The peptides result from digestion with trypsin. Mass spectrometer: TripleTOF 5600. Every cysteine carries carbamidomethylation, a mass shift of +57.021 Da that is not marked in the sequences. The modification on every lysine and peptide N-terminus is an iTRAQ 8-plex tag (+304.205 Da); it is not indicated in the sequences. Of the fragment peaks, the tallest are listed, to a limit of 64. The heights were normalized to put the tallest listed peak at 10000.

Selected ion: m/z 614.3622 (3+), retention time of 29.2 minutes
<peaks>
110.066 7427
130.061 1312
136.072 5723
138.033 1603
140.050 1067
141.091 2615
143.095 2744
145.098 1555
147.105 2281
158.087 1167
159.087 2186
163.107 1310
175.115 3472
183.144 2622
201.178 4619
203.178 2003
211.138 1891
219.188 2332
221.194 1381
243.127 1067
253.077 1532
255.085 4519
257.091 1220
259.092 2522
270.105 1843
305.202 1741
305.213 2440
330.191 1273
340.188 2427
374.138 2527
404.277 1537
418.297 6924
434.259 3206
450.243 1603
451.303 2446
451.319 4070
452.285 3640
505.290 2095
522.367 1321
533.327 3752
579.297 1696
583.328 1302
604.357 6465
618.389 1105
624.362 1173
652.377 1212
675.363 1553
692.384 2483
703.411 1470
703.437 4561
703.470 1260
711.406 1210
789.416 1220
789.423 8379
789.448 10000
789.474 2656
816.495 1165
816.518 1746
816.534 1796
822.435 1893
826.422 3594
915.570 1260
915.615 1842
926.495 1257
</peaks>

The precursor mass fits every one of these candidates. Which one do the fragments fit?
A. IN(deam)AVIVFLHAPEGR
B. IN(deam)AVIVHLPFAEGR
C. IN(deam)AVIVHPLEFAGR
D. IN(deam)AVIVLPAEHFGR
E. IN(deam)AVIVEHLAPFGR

Select C (IN(deam)AVIVHPLEFAGR). Matched b and y ions: 7 for A, 9 for B, 11 for C, 7 for D and 7 for E.

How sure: 99%
Explained peaks:
  305.213 tag ion
  340.188 internal-PLE
  418.297 b1
  450.243 y4
  533.327 b2
  579.297 y5
  604.357 b3
  692.384 y6
  703.437 b4
  789.423 y7
  816.518 b5
  915.570 b6
  926.495 y8